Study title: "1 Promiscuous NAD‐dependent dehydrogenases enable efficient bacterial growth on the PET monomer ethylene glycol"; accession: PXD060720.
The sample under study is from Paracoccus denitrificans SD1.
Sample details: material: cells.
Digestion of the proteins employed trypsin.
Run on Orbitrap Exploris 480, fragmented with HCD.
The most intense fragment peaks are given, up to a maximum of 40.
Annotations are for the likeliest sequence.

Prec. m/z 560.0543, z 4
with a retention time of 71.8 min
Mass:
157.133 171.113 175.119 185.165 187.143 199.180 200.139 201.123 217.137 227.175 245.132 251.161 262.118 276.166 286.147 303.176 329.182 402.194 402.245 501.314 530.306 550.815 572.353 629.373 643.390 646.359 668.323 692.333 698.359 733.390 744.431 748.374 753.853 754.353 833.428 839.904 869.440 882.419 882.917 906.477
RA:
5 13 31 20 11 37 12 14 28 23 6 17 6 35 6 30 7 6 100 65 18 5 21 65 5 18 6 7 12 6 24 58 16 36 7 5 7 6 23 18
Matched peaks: 175.119 (y1 +R), 303.176 (y2 +Q), 402.245 (y3 +V), 501.314 (y4 +V), 251.161 (y4(2+)), 572.353 (y5 +A), 629.373 (y6 +G), 200.139 (b2 +AK), 329.182 (b3 +E), 646.359 (b6 +FGL), 733.390 (b7 +S), 748.374 (b14(2+)), 833.428 (b16(2+) +LG), 286.147 (y2-17), 171.113 (int GL), 201.123 (int LS)
Putative peptide: AKEFGLSADKIGYDLGAVVQR 99%
PTMs: none
Formula: C100H161N27O31
Cleavages seen: 11 of 20
Protein: Dihydrolipoyl dehydrogenase (Pden_0611, A1AZM9)
Measured neutral mass: 2236.188 Da
Another precursor seems to contribute: GFGLTLGNALR, charge 2, m/z 559.82; its peaks: 262.118 (b3), 530.306 (y5), 643.390 (y6), 744.431 (y7)